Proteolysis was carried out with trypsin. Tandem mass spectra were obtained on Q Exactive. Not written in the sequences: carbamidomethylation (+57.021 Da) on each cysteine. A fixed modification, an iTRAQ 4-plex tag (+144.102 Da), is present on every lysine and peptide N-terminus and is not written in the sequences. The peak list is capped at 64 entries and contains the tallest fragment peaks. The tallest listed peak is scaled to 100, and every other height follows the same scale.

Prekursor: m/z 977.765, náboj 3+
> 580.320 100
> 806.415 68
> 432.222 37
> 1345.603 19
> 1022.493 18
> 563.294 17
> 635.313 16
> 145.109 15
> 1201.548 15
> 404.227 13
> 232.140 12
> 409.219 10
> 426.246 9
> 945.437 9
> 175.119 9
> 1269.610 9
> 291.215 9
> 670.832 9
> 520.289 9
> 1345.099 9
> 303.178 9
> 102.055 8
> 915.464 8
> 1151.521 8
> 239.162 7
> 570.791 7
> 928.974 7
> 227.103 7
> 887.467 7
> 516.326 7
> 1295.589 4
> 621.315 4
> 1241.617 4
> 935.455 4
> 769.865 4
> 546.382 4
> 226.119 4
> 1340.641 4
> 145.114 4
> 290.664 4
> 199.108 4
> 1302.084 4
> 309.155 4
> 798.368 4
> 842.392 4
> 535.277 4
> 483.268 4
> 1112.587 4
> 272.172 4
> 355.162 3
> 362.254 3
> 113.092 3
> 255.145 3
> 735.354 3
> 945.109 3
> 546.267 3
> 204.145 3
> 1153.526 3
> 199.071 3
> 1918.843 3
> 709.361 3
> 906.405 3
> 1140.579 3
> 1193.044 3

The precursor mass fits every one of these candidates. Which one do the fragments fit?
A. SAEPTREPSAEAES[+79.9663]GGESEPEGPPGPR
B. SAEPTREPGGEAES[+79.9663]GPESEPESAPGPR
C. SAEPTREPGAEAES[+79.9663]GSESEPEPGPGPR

C fits best.

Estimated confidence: 0.99
Explained peaks: 175.119 = y1; 272.172 = y2; 426.246 = y4; 483.268 = y5; 580.320 = y6; 290.664 = y6(2+); 709.361 = y7; 806.415 = y8; 935.455 = y9; 1022.493 = y10; 1151.521 = y11; 1295.589 = y13; 232.140 = b1; 303.178 = b2; 432.222 = b3; 915.464 = b7; 535.277 = b9(2+); 1140.579 = b10; 570.791 = b10(2+); 1269.610 = b11; 635.313 = b11(2+); 1340.641 = b12; 670.832 = b12(2+); 735.354 = b13(2+); 255.145 = y2-NH3; 409.219 = y4-NH3; 563.294 = y6-NH3; 1918.843 = y20-H3PO4; 1201.548 = y24-H3PO4(2+); 769.865 = b14-H3PO4(2+); 798.368 = b15-H3PO4(2+); 906.405 = b17-H3PO4(2+); 204.145 = a1; 404.227 = a3; 887.467 = a7; 1112.587 = a10; 1241.617 = a11; 945.109 = parent-H3PO4(3+); 199.108 = internal PT; 226.119 = internal PGA; 227.103 = internal EP; 309.155 = internal PGPG; 355.162 = internal EPGA; 102.055 = immonium E; 145.109 = whole tag; 945.437 = parent-H3PO4(3+) iso1